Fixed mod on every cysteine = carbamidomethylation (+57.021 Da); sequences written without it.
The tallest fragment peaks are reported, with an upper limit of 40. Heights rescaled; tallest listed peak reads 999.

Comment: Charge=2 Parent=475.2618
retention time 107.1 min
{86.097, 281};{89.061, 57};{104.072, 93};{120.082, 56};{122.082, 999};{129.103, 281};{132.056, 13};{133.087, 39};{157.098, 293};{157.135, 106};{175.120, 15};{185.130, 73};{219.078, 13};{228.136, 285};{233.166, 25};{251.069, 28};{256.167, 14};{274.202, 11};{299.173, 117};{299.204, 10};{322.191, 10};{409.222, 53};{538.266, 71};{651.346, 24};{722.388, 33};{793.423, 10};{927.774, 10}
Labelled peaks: 175.120: y(1) +R; 322.191: y(2) +F; 409.222: y(3) +S; 538.266: y(4) +E; 651.346: y(5) +I; 722.388: y(6) +A; 793.423: y(7) +A; 157.098: b(1) +[Carbamyl]-L; 228.136: b(2) +A; 299.173: b(3) +A; 129.103: a(1); 157.135: int(AI-28); 185.130: int(AI); 256.167: int(AAI); 86.097: Imm-L/I; 120.082: Imm-F
Best candidate: [Carbamyl]-LAAIESFR (prob. 0.85)
Cleavages seen: 7 of 7 | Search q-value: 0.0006 | Protein: Vitellogenin domain-containing protein (IscW_ISCW004526, B7PH02) | Residues: 408-415 | Organism: Ixodes scapularis | Stretches of unproven order: none

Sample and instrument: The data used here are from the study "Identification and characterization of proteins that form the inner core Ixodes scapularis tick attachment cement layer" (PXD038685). The study's record names Ixodes scapularis and Oryctolagus cuniculus. Recorded for this sample: extract: urea protein extract, trypsin digest. Protease used: trypsin. For these measurements the instrument was Q Exactive HF.